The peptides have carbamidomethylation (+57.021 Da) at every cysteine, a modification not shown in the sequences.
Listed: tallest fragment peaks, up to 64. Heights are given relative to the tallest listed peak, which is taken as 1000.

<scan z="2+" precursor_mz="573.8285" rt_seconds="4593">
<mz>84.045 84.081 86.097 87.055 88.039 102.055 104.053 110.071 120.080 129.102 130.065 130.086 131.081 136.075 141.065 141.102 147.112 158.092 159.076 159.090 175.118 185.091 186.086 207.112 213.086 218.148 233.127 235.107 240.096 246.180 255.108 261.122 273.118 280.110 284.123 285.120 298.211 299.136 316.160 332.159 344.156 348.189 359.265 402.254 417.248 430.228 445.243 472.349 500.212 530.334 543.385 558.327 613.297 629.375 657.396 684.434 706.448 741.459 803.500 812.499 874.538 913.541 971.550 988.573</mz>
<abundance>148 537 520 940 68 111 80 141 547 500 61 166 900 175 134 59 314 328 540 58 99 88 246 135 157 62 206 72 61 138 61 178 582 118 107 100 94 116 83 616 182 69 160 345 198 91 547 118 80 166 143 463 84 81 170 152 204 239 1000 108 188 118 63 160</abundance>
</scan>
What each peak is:
803.500,y7
87.055,N immonium
131.081,a2
332.159,APY internal
273.118,b3
445.243,PYAL internal
159.076,b2
84.081,K-NH3 immonium
86.097,L/I immonium
129.102,y1-H2O
558.327,PYALL internal
402.254,y7²⁺
158.092,AN-CO internal
147.112,y1
186.086,AN internal
233.127,PY-CO internal
706.448,y6
874.538,y8
344.156,b4
261.122,PY internal
136.075,Y immonium
657.396,PYALLV internal
130.086,y1-NH3
988.573,y9
359.265,y3
543.385,y5
246.180,y2
207.112,YA-CO internal
141.065,b2-H2O
472.349,y4
298.211,ALL internal
316.160,a4
235.107,YA internal
348.189,YAL internal
971.550,y9-NH3
255.108,b3-H2O
Best hit: SANAPYALLVK (confidence 99%)
Mods: none
Molecular formula: C53H87N13O15
Precursor mass error: -1.8 ppm
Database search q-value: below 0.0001
Residues the ladder does not order: S1-A2

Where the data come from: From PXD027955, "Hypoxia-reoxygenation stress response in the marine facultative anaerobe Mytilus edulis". Organism of origin: Mytilus edulis. Recorded for this sample: material: digestive gland mitochondria; extract: phosphoprotein enrichment; treatment: hypoxia-reoxygenation (10 min anoxia, 15 min reoxygenation). The protease here was trypsin. Mass spectrometer used: Q Exactive.